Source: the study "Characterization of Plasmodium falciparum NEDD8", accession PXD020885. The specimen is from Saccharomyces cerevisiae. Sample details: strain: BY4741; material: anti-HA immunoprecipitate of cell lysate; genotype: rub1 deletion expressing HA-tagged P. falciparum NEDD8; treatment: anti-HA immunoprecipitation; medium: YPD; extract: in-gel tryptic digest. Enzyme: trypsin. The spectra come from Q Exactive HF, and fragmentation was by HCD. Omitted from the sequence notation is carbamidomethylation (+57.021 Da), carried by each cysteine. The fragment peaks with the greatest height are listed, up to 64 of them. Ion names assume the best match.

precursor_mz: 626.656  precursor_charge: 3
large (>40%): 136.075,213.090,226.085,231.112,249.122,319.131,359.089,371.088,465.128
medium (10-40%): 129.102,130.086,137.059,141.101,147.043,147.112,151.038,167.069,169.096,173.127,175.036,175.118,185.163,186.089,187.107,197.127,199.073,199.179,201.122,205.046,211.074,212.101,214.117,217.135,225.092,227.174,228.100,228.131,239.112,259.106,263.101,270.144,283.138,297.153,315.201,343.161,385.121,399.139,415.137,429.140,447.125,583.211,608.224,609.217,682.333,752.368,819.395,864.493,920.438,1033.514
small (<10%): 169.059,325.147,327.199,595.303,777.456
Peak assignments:
147.112  y1 +K
595.303  y5
682.333  y6 +S
819.395  y7 +H
920.438  y8 +T
1033.514  y9 +I
129.102  y1-H2O
130.086  y1-NH3
259.106  b2-H2O
249.122  a2
Call: EFEGGVIIITHSAEFTK
Confidence: 0.90
Chemical formula: C86H132N20O27
Monoisotopic mass: 1876.9571 Da
Share of listed intensity explained: 14%
Cleavages seen: 6 of 16
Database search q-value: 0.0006
Source protein: Elongation factor 3A (YEF3, P16521)
Residues: 941-957
Observed mass: 1876.946 Da
Order taken from the database: E1-I8, A13-T16